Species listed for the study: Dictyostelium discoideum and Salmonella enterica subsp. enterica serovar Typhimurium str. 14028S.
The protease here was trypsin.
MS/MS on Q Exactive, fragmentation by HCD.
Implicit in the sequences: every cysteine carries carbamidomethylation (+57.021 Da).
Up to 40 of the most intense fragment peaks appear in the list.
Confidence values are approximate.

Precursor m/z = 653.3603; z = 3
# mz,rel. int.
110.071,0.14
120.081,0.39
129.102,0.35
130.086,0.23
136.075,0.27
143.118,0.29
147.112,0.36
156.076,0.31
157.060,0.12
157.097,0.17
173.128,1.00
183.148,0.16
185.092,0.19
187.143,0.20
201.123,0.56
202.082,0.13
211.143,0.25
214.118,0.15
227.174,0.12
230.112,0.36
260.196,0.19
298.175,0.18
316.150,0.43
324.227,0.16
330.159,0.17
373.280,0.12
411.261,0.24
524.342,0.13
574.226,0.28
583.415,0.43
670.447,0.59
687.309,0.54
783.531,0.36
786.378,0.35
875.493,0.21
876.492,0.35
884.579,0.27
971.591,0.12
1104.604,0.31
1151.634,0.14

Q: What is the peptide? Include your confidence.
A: SPTQCIVNSSTLSPIIIK
Assignment confidence: confident, 99%

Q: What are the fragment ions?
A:
* 147.112 = y1
* 260.196 = y2
* 373.280 = y3
* 187.143 = y3(2+)
* 583.415 = y5
* 670.447 = y6
* 783.531 = y7
* 884.579 = y8
* 185.092 = b2
* 574.226 = b5
* 687.309 = b6
* 786.378 = b7
* 129.102 = y1-18
* 130.086 = y1-17
* 157.097 = a2
* 298.175 = LSP internal
* 324.227 = PII internal
* 411.261 = LSPI internal

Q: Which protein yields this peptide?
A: Beta-lactamase family protein (DDB_G0294597, B0G0Z7, Dictyostelium discoideum), residues 46 to 63.